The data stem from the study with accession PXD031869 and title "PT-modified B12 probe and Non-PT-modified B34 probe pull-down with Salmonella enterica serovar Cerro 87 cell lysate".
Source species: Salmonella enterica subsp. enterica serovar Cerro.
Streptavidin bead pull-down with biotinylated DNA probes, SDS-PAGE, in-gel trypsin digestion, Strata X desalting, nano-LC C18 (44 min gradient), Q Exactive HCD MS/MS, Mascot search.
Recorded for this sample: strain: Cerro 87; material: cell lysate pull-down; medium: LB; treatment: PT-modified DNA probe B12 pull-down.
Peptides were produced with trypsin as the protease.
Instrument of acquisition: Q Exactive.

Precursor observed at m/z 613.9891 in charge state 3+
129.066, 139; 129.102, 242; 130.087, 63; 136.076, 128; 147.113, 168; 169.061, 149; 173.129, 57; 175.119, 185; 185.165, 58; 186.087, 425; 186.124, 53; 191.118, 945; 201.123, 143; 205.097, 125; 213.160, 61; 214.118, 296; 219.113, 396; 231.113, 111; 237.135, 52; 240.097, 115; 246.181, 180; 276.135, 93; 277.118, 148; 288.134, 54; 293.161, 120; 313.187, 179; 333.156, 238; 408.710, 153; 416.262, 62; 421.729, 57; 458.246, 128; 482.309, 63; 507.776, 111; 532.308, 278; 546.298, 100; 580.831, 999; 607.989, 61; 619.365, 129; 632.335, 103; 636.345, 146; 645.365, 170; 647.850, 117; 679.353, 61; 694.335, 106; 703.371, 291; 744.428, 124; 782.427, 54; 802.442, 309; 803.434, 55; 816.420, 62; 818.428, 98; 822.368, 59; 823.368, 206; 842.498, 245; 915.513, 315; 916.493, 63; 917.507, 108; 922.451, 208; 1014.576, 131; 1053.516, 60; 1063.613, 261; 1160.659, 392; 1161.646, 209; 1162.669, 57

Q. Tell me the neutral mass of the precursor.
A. 1838.945 Da, the result of (m/z minus 1.00728) times 3.

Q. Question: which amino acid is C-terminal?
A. The residue is lysine (K).

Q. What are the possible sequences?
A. AFGQFEPPALYHHVVK - almost certain

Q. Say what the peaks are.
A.
y1	147.11
y2	246.18
y3(2+)	173.13
y4	482.31
y5	619.37
y6	782.43
y9	1063.61
y9(2+)	532.31
y10	1160.66
y10(2+)	580.83
b2	219.11
b3	276.14
y1-18	129.10
y1-17	130.09
y11-18(2+)	636.35
a2	191.12
prec-18(3+)	607.99
GQ internal	186.09
FG internal	205.10
HV internal	237.14
FE internal	277.12
FGQ internal	333.16
PPALYH internal	679.35
immonium Y	136.08

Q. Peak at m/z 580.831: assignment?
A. m/z: 580.831 | Ion: y10(2+) | Description: the last 10 residues (PPALYHHVVK), charge 2+